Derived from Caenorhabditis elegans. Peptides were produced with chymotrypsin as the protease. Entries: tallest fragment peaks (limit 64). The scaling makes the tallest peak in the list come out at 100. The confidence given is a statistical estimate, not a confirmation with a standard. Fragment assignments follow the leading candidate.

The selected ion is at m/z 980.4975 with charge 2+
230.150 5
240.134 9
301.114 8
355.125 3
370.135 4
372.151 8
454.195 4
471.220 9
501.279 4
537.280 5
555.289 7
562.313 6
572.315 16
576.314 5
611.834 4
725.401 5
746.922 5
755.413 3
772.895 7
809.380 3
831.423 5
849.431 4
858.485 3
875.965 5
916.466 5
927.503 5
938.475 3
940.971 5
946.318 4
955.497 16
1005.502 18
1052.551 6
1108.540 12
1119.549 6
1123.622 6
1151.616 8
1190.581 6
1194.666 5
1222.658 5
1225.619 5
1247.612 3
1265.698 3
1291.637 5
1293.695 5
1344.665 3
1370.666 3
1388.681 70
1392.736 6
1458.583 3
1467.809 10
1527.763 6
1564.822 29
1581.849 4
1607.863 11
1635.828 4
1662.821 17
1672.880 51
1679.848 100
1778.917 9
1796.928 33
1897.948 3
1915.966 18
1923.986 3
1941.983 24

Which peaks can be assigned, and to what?
b5-NH3+ (555.289) | b5+ (572.315) | b11++ (576.314) | b12++ (611.834) | b14++ (725.401) | y14++ (772.895) | y7+ (809.380) | b16-H2O++ (831.423) | a9+ (927.503) | b9-NH3+ (938.475) | b9+ (955.497) | y9+ (1005.502) | b10+ (1052.551) | y10+ (1119.549) | a11+ (1123.622) | b11+ (1151.616) | y11+ (1190.581) | a12+ (1194.666) | b12+ (1222.658) | a13+ (1265.698) | y12+ (1291.637) | b13+ (1293.695) | y13-H2O+ (1370.666) | y13+ (1388.681) | y14-NH3+ (1527.763) | b15+ (1564.822) | b16-NH3+ (1662.821) | y15+ (1672.880) | b16+ (1679.848) | b17+ (1778.917)

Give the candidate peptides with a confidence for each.
GTEKRPTANPVAARDDVY - very high

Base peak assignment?
At m/z 1679.848: b16+, corresponding to the first 16 residues (GTEKRPTANPVAARDD), charge 1+.

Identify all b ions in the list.
b5, b9, b10, b11, b12, b13, b14, b15, b16 and b17.